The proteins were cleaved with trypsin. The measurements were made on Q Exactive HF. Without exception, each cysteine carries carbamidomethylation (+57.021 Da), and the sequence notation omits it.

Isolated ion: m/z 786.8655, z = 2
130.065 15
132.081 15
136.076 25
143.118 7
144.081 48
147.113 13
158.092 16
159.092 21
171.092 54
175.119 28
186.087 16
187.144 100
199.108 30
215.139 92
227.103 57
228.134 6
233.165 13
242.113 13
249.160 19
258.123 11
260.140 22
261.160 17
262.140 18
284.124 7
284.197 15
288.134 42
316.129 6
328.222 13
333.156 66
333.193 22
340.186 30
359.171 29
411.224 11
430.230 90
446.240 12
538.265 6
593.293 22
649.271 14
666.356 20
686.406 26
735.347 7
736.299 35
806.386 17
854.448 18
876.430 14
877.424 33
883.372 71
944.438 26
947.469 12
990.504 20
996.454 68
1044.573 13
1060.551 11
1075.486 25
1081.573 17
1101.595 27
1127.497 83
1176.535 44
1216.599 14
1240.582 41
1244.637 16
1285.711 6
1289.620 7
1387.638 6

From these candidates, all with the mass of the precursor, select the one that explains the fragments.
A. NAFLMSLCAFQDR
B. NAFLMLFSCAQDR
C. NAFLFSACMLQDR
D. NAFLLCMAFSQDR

NAFLMLFSCAQDR (B).

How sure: secure
Peak labels: 1127.50 (y9); 883.37 (y7); 996.45 (y8); 333.16 (b3); 1240.58 (y10); 736.30 (y6); 175.12 (y1); 186.09 (b2); 158.09 (a2); 649.27 (y5); 446.24 (b4); 316.13 (b3-NH3); 1387.64 (y11)